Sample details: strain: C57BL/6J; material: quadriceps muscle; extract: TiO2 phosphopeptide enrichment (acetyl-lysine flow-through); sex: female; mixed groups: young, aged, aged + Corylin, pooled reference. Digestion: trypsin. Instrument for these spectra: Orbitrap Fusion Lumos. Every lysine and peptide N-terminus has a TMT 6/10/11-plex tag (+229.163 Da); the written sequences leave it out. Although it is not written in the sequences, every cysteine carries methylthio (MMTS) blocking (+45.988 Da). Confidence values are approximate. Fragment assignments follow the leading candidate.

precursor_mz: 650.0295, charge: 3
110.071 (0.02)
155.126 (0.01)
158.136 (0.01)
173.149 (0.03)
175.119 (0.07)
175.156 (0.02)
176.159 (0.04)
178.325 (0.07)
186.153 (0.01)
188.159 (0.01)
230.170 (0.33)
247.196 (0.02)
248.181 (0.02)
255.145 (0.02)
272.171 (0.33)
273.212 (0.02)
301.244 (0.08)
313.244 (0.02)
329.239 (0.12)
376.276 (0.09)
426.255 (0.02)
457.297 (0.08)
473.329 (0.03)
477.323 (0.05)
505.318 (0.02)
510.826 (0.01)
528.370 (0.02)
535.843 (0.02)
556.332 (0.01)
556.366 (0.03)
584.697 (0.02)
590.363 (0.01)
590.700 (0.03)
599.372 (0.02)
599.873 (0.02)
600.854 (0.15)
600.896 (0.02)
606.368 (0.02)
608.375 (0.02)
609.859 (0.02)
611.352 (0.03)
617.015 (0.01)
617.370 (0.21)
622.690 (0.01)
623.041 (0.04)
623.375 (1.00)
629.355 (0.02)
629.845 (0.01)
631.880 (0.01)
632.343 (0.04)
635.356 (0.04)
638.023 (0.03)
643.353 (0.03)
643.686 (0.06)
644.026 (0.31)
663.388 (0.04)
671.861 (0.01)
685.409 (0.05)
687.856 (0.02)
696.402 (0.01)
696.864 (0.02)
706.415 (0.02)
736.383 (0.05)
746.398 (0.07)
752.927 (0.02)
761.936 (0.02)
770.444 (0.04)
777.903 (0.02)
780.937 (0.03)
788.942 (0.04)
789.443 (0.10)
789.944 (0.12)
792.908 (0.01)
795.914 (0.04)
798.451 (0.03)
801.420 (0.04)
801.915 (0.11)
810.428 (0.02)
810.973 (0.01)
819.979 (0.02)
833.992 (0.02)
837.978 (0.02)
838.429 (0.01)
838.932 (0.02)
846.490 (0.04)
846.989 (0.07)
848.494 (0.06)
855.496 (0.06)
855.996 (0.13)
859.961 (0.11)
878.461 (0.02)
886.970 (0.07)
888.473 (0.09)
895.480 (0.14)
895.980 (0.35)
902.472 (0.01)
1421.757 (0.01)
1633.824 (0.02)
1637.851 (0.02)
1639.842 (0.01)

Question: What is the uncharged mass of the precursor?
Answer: 1947.067 Da, from (m/z − 1.00728) × 3.

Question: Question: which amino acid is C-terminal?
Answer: Lysine, symbol K.

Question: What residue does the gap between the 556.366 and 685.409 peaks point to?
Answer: With a residue mass of 129.043, glutamate (E) matches the gap of 129.043.

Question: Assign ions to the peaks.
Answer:
y1+	376.276
y2+	477.323
y3+	606.368
y4+	663.388
y5++	510.826
y6++	632.343
y7++	696.864
y8++	746.398
y9++	810.428
b1+	329.239
b2+	457.297
b3+	556.366
b4+	685.409
b6++	643.353
b7++	671.861
b8++	736.383
y7-H2O++	687.856
y9-H2O++	801.420
y9-NH3++	801.915
b9-H2O++	777.903
a1+	301.244
a3+	528.370
precursor-H3PO4+++	617.370
precursor-H2O+++	644.026
intact tag	230.170

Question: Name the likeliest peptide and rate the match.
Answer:
  VQVEY(ph)KGETK 99%

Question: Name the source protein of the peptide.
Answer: Heat shock cognate 71 kDa protein (Hspa8, P63017), residues 103 to 112.

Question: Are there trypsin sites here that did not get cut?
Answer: 1; cleavage was missed after K6.